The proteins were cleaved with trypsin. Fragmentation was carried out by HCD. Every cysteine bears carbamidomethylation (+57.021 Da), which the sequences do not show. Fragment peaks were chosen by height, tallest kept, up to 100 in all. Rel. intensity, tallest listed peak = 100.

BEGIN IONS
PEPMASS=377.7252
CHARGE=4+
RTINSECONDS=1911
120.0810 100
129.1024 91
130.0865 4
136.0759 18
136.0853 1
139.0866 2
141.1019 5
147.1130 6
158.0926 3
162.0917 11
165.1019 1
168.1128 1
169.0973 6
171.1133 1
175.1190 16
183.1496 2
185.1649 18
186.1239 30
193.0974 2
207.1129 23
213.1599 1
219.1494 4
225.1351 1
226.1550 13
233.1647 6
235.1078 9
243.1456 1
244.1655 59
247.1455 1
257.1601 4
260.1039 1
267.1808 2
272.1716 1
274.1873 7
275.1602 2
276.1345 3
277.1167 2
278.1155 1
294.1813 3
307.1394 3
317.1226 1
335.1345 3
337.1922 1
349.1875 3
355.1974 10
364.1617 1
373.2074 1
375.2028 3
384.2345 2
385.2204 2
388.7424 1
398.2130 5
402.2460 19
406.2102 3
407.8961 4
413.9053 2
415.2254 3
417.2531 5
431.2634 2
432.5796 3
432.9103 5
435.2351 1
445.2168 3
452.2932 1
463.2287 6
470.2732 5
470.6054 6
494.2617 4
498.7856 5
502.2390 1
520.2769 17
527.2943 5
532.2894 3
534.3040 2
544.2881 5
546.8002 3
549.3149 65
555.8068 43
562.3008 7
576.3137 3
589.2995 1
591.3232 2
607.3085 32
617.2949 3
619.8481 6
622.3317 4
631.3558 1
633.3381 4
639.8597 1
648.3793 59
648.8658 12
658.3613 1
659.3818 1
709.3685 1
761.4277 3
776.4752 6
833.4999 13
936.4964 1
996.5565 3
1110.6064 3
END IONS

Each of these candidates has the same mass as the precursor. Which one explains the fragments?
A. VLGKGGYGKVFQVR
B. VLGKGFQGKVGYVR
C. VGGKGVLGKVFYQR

The answer is A, VLGKGGYGKVFQVR. Matches (b and y ions) = 19 for A, 9 for B and 2 for C.

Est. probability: 0.99
Peak annotations: 120.0810 (immonium F); 549.3149 (y4); 648.3793 (y5); 555.8068 (y10(2+)); 186.1239 (internal GK); 402.2460 (y3); 185.1649 (a2); 136.0759 (immonium Y); 175.1190 (y1); 833.4999 (y7); 274.1873 (y2); 619.8481 (y11(2+)); 776.4752 (y6); 470.6054 (y13(3+) M+1); 498.7856 (y8(2+)); 470.2732 (y13(3+)); 417.2531 (y7(2+)); 527.2943 (y9(2+)); 219.1494 (b5-H2O(2+)); 257.1601 (y2-NH3); 1110.6064 (y10); 276.1345 (internal FQ); 375.2028 (internal VFQ); 432.5796 (y12(3+)); 158.0926 (y1-NH3); 996.5565 (y8); 532.2894 (y4-NH3); 335.1345 (internal GGYG); 406.2102 (internal KGGY); 349.1875 (internal YGK); 385.2204 (y3-NH3); 384.2345 (y3-H2O); 275.1602 (y4(2+)); 171.1133 (internal LG); 658.3613 (b7-NH3); 631.3558 (y5-NH3); 213.1599 (b2); 388.7424 (y6(2+)); 278.1155 (internal GGY); 243.1456 (internal GKG); 247.1455 (internal VF)